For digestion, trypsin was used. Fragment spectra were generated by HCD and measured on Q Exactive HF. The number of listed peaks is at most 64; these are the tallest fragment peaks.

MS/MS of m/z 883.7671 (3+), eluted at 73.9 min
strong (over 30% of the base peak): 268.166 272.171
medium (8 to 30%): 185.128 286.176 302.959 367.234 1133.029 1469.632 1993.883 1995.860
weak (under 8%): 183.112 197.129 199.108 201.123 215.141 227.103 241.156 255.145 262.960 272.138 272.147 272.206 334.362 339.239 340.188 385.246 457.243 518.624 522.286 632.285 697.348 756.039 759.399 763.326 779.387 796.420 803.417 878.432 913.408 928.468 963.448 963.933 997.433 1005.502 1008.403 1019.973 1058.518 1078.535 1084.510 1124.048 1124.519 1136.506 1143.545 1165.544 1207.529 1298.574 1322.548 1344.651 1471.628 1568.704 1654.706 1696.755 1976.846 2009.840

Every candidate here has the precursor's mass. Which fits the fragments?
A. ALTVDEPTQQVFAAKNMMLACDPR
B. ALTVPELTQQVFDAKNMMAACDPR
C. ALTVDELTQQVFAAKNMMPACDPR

Answer: B
How many b and y ions match? 5 for A, 17 for B and 5 for C.

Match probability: 99%
Fragment matches: y2 (272.171), b3-H2O (268.166), y20^2+ (1133.029), b3 (286.176), b4-H2O (367.234), b2 (185.128), y13 (1469.632), internal PELTQQ (697.348), internal PE (227.103), y11 (1207.529), y18^2+ (1019.973), y12 (1322.548), y7 (763.326), y14 (1568.704), y20-NH3^2+ (1124.519), internal PEL (340.188), y10 (1136.506), y19^2+ (1084.510), y9 (1008.403), y15 (1696.755), y17^2+ (963.448), internal TQQV (457.243), y6 (632.285), y2-NH3 (255.145), internal LT (215.141), internal PE-CO (199.108), internal TV (201.123), internal VP (197.129), b4 (385.246), internal TV-H2O (183.112)